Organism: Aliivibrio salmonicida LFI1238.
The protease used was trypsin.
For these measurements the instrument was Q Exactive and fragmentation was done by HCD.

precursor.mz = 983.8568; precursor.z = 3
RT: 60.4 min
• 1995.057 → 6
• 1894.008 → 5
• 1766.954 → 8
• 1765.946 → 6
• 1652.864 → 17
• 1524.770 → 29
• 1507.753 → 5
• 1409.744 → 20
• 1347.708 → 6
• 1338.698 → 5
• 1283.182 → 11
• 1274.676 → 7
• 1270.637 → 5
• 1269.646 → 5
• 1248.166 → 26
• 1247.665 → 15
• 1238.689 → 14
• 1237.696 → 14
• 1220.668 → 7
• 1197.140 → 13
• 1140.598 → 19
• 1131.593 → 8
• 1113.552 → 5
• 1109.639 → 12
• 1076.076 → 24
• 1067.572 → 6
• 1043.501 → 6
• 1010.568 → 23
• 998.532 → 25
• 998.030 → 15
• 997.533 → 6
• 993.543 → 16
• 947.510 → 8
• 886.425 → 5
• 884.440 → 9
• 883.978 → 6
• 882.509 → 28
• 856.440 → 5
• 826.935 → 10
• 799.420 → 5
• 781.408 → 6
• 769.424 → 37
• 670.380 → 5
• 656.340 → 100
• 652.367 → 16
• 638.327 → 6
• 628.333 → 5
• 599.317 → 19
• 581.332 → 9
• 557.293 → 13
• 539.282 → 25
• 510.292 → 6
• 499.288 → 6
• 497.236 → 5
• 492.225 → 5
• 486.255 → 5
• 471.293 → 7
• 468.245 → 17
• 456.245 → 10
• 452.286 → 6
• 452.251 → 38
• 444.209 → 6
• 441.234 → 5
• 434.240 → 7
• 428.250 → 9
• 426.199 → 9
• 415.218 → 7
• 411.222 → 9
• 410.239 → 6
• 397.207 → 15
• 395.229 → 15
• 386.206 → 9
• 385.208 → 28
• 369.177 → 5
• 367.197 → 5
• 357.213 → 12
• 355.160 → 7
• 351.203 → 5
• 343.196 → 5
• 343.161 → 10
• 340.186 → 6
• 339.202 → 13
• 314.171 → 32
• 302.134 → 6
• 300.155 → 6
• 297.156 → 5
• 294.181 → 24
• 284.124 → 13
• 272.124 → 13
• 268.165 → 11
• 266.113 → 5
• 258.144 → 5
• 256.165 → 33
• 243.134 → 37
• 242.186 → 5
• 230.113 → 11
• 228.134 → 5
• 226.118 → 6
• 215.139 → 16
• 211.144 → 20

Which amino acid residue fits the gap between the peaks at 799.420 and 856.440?
Observed difference: 57.020. Matching residue: glycine (G). Residue mass: 57.021.

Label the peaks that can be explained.
294.18 = y2+, 395.23 = y3+, 452.25 = y4+, 599.32 = y5+, 656.34 = y6+, 769.42 = y7+, 882.51 = y8+, 1010.57 = y9+, 1109.64 = y10+, 1237.70 = y11+, 1409.74 = y13+, 1524.77 = y14+, 1652.86 = y15+, 826.94 = y15++, 1765.95 = y16+, 1894.01 = y18+, 947.51 = y18++, 1995.06 = y19+, 998.03 = y19++, 1076.08 = y21++, 1140.60 = y22++, 1197.14 = y23++, 1247.67 = y24++, 1283.18 = y25++, 1347.71 = y26++, 256.17 = b3+, 385.21 = b4+, 456.25 = b5+, 557.29 = b6+, 670.38 = b7+, 799.42 = b8+, 856.44 = b9+, 434.24 = y4-H2O+, 638.33 = y6-H2O+, 993.54 = y9-NH3+, 1220.67 = y11-NH3+, 1507.75 = y14-NH3+, 1067.57 = y21-NH3++, 1131.59 = y22-H2O++, 1274.68 = y25-NH3++, 1338.70 = y26-H2O++, 367.20 = b4-H2O+, 539.28 = b6-H2O+, 652.37 = b7-H2O+, 781.41 = b8-H2O+, 357.21 = a4+, 428.25 = a5+, 215.14 = internal TL, 228.13 = internal QV, 230.11 = internal TGA, 242.19 = internal LK, 243.13 = internal LE, 258.14 = internal GVT, 284.12 = internal EAT-H2O, 300.16 = internal LEG, 302.13 = internal EAT, 314.17 = internal ALE, 343.16 = internal DQV, 343.20 = internal TGAL, 415.22 = internal LEAT, 998.53 = y19++ 13C, 1238.69 = y11+ 13C, 1248.17 = y24++ 13C, 1766.95 = y16+ 13C

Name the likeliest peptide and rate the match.
AALEATLEGVTGALKDGDQVQLIGFGTFK
Confidence: near certain, 99%

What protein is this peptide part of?
DNA-binding protein HU-alpha (hupA, B6ENB2), residues 23 to 51.

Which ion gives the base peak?
The annotation at m/z 656.340 is y6+, which stands for the last 6 residues (GFGTFK), charge 1+.

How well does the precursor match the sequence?
Calculated m/z 983.8571 implies an error of -0.3 ppm.

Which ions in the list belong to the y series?
y2, y3, y4, y5, y6, y7, y8, y9, y10, y11, y13, y14, y15, y16, y18, y19, y21, y22, y23, y24, y25 and y26.